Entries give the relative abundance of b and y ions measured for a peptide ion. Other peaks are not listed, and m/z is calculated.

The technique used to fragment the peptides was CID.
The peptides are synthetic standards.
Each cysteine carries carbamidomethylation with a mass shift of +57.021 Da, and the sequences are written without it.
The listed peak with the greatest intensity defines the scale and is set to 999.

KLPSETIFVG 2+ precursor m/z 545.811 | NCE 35
175.108 = 40 y2
242.186 = 30 b2
322.176 = 40 y3
385.226 = 20 b7++
458.761 = 130 b8++
508.295 = 999 b9++
536.308 = 200 y5
555.314 = 20 b5
656.361 = 10 b6
769.445 = 80 b7
849.435 = 70 y8
916.514 = 190 b8

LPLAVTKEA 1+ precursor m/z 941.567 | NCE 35
347.193 = 20 y3
395.265 = 70 b4
448.240 = 70 y4
494.334 = 220 b5
547.309 = 40 y5
595.381 = 160 b6
618.346 = 80 y6
723.476 = 529 b7
731.430 = 30 y7
828.483 = 30 y8
852.519 = 999 b8

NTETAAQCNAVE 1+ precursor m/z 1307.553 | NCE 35
446.188 = 10 b4
588.262 = 30 b6
592.240 = 30 y5
716.321 = 70 b7
720.298 = 100 y6
791.335 = 140 y7
862.372 = 70 y8
876.352 = 100 b8
963.420 = 100 y9
990.395 = 70 b9
1061.432 = 380 b10
1092.463 = 30 y10
1160.500 = 999 b11
1193.510 = 60 y11

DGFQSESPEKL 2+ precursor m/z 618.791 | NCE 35
260.197 = 190 y2
320.124 = 260 b3
389.239 = 40 y3
448.183 = 240 b4
459.232 = 80 y8++
486.292 = 999 y4
532.767 = 290 y9++
535.215 = 190 b5
553.243 = 360 b10++
561.277 = 70 y10++
573.324 = 749 y5
664.257 = 410 b6
702.367 = 260 y6
751.289 = 689 b7
789.399 = 899 y7
848.342 = 30 b8
917.457 = 470 y8
977.385 = 569 b9
1064.526 = 20 y9
1105.480 = 220 b10

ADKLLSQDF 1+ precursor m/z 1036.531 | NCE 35
409.172 = 10 y3
428.250 = 100 b4
496.204 = 30 y4
541.334 = 280 b5
609.288 = 60 y5
628.366 = 150 b6
722.372 = 80 y6
756.425 = 210 b7
850.467 = 180 y7
871.452 = 999 b8
965.494 = 30 y8

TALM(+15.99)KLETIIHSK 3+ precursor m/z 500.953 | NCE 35
173.092 = 90 b2
234.145 = 30 y2
242.648 = 20 y4++
286.176 = 20 b3
299.190 = 20 y5++
337.699 = 10 b6++
349.713 = 50 y6++
371.204 = 80 y3
402.220 = 60 b7++
414.235 = 30 y7++
433.212 = 30 b4
452.744 = 40 b8++
470.777 = 40 y8++
484.288 = 240 y4
509.286 = 20 b9++
534.824 = 40 y9++
561.307 = 20 b5
565.828 = 40 b10++
597.372 = 60 y5
608.342 = 150 y10++
634.358 = 40 b11++
664.884 = 999 y11++
674.391 = 20 b6
677.874 = 30 b12++
698.420 = 100 y6
700.403 = 110 y12++
803.433 = 40 b7
827.462 = 40 y7
904.481 = 30 b8
940.546 = 20 y8

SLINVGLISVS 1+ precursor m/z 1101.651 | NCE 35
527.319 = 67 b5
575.340 = 22 y6
584.340 = 44 b6
674.408 = 44 y7
697.424 = 244 b7
788.451 = 44 y8
810.508 = 888 b8
897.540 = 266 b9
996.609 = 999 b10

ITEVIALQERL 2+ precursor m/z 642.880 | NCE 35
215.139 = 30 b2
288.203 = 70 y2
329.698 = 30 y5++
344.182 = 50 b3
417.246 = 170 y3
443.250 = 180 b4
535.814 = 30 y9++
545.304 = 300 y4
556.334 = 240 b5
577.332 = 999 b10++
586.338 = 40 y10++
627.371 = 220 b6
658.388 = 280 y5
729.425 = 460 y6
740.455 = 210 b7
842.509 = 280 y7
868.514 = 120 b8
941.578 = 90 y8
997.556 = 70 b9
1070.620 = 90 y9
1153.658 = 20 b10
1171.668 = 10 y10

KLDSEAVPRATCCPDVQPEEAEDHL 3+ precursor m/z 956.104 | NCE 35
269.161 = 20 y2
357.213 = 100 b3
384.188 = 70 y3
444.245 = 30 b4
470.206 = 30 y8++
513.230 = 30 y4
573.288 = 80 b5
583.770 = 20 y10++
584.267 = 140 y5
641.283 = 20 y11++
644.325 = 70 b6
664.835 = 40 b12++
689.810 = 50 y12++
713.310 = 110 y6
743.393 = 400 b7
744.850 = 240 b13++
769.825 = 20 y13++
793.377 = 20 b14++
840.446 = 10 b8
842.353 = 120 y7
849.840 = 20 y14++
850.890 = 799 b15++
900.364 = 480 y15++
935.883 = 70 y16++
939.405 = 999 y8
964.454 = 280 b17++

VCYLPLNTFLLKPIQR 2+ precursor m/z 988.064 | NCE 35
416.262 = 10 y3
423.170 = 170 b3
513.314 = 539 y4
536.254 = 40 b4
615.372 = 50 y10++
633.307 = 20 b5
641.409 = 240 y5
671.914 = 30 y11++
720.440 = 470 y12++
746.391 = 60 b6
754.493 = 140 y6
776.982 = 170 y13++
858.514 = 210 y14++
860.433 = 30 b7
867.577 = 110 y7
901.008 = 20 b15++
938.529 = 60 y15++
961.481 = 60 b8
1014.646 = 140 y8
1108.550 = 20 b9
1115.693 = 150 y9
1221.634 = 50 b10
1229.736 = 120 y10
1334.718 = 140 b11
1342.821 = 50 y11
1439.873 = 999 y12
1462.813 = 80 b12
1552.957 = 40 y13
1716.021 = 50 y14
1801.008 = 30 b15